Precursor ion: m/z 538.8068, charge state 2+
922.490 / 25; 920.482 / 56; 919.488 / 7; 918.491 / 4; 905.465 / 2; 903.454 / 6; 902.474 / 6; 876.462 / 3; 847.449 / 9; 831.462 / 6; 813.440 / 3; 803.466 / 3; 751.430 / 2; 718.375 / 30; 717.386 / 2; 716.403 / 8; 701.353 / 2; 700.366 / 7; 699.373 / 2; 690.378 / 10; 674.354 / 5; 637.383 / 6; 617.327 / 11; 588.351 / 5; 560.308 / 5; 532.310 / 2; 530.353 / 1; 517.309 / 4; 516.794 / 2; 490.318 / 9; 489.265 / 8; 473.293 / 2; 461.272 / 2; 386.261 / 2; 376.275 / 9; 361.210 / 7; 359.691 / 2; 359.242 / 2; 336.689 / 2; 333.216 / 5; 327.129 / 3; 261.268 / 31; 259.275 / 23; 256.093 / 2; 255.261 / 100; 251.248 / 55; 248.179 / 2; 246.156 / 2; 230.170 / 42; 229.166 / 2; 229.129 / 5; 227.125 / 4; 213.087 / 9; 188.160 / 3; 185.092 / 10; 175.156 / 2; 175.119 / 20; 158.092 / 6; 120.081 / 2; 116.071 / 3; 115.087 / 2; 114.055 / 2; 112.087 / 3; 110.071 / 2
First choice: [TMT6plex]-MQAGTIAR
ID confidence: 0.99
Backbone bonds with an ion: 7 of 7; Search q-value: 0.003; Source protein: Dihydrolipoyllysine-residue acetyltransferase component of pyruvate dehydrogenase complex, mitochondrial (Dlat, Q8BMF4); Residues: 102-109; Termini: one end was not made by the enzyme; Order not fixed by the main ion series: none
Identified fragments:
mz,ion
175.119,y1
246.156,y2
359.242,y3
517.309,y5
588.351,y6
716.403,y7
361.210,b1
489.265,b2
560.308,b3
617.327,b4
718.375,b5
831.462,b6
158.092,y1-NH3
229.129,y2-NH3
699.373,y7-NH3
700.366,b5-H2O
701.353,b5-NH3
813.440,b6-H2O
333.216,a1
461.272,a2
532.310,a3
690.378,a5
803.466,a6
112.087,immonium R-NH3
230.170,intact tag

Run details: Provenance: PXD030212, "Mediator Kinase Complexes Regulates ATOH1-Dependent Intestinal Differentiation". The origin of the sample is Mus musculus. The sample: material: small intestinal organoids. The peptides result from digestion with trypsin. Spectrometer: Orbitrap Exploris 480.